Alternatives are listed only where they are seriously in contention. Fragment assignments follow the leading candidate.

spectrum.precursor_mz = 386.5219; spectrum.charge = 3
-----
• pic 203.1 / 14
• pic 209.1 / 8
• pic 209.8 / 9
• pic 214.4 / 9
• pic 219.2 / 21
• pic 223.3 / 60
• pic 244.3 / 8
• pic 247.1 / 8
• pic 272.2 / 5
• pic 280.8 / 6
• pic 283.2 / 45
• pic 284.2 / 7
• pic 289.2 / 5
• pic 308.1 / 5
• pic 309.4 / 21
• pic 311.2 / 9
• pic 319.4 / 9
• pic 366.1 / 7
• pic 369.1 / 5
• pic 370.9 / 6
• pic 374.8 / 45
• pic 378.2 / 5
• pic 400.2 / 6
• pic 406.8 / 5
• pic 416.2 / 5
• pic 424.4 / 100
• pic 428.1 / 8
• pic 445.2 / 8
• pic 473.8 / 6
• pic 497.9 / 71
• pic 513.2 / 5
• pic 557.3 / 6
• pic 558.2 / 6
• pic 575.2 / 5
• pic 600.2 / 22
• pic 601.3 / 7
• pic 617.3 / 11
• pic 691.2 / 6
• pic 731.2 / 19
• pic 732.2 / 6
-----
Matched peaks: y(3) at 445.2, y(3)++ at 223.3, y(4)++ at 280.8, y(5) at 617.3, y(5)++ at 309.4, y(6)++ at 374.8, y(7)++ at 424.4, y(8)++ at 497.9, b(2) at 311.2, y(5)-NH3 at 600.2, y(6)-NH3 at 731.2, a(2) at 283.2, y(5)-NH3 iso1 at 601.3, y(6)-NH3 iso1 at 732.2
Putative peptide: YFVMGDNRR
How sure: high
Mods: none; Chemical formula: C50H76N16O14S; Calculated monoisotopic mass: 1156.5448 Da; Explained intensity: 70%; Bonds covered: 6 of 8; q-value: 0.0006; Precursor neutral mass: 1156.544 Da

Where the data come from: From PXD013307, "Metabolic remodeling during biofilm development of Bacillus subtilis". Sample from Bacillus subtilis subsp. subtilis NCIB 3610 = ATCC 6051 = DSM 10. Sample details: strain: NCIB 3610; material: pellicle biofilm cells; time: 32 h. The proteins were cleaved with trypsin. Fragment ions were generated by HCD. Expect fragment mass errors of up to 0.5 m/z.